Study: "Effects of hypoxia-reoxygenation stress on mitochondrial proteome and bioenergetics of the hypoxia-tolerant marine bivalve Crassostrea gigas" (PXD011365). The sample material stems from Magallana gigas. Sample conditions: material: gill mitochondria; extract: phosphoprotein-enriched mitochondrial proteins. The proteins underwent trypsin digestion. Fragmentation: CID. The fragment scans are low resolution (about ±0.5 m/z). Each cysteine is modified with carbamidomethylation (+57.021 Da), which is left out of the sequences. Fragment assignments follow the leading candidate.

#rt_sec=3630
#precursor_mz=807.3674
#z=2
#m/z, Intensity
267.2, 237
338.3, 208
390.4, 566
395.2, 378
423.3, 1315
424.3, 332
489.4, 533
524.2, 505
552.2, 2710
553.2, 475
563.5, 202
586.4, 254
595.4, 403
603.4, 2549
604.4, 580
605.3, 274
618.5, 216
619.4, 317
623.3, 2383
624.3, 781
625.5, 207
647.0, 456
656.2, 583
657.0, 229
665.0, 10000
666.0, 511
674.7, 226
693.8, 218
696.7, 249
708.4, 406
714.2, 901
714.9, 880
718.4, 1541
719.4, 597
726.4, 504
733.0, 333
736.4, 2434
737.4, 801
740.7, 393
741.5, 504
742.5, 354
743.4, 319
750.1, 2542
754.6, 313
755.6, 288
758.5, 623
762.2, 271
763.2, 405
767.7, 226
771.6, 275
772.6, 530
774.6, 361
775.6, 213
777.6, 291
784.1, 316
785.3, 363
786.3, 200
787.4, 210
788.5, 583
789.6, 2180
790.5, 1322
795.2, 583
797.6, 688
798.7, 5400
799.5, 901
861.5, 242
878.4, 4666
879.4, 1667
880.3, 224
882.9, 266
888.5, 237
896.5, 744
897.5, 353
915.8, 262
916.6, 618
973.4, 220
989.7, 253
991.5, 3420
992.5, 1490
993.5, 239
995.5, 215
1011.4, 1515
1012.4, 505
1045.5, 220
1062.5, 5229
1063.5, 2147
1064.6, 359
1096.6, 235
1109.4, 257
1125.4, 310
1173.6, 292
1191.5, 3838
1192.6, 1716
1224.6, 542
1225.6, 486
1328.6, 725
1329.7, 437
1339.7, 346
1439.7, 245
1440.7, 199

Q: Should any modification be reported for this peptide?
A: No, none to report.

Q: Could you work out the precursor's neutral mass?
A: Neutral mass = 2 × (m/z − 1.00728) = 1612.720 Da.

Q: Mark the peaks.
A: y3 (390.4), y4 (489.4), y5 (603.4), y6 (718.4), y7 (878.4), y8 (991.5), y9 (1062.5), y10 (1191.5), y11 (1328.6), y11++ (665.0), y12++ (714.2), y13++ (750.1), b4 (423.3), b5 (552.2), b6 (623.3), b7 (736.4), b8 (896.5), b9 (1011.4), b10 (1125.4), b11 (1224.6), b13 (1439.7), y5-NH3 (586.4), y9-NH3 (1045.5), y10-H2O (1173.6), a4 (395.2), a5 (524.2), a6 (595.4), a7 (708.4), p-H2O++ (798.7), b4 13C (424.3), b5 13C (553.2), y5 13C (604.4), b6 13C (624.3), y6 13C (719.4), b7 13C (737.4), y7 13C (879.4), b8 13C (897.5), y8 13C (992.5), b9 13C (1012.4), y9 13C (1063.5), y10 13C (1192.6), b11 13C (1225.6), y11 13C (1329.7), b13 13C (1440.7)

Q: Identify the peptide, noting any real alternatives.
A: DAVHEALCDNVNTR
P(correct): 99%

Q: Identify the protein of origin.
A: Cysteine--tRNA ligase, cytoplasmic (A0A8W8MSS6), residues 457 to 470; it is shared, with other genes numbering 1.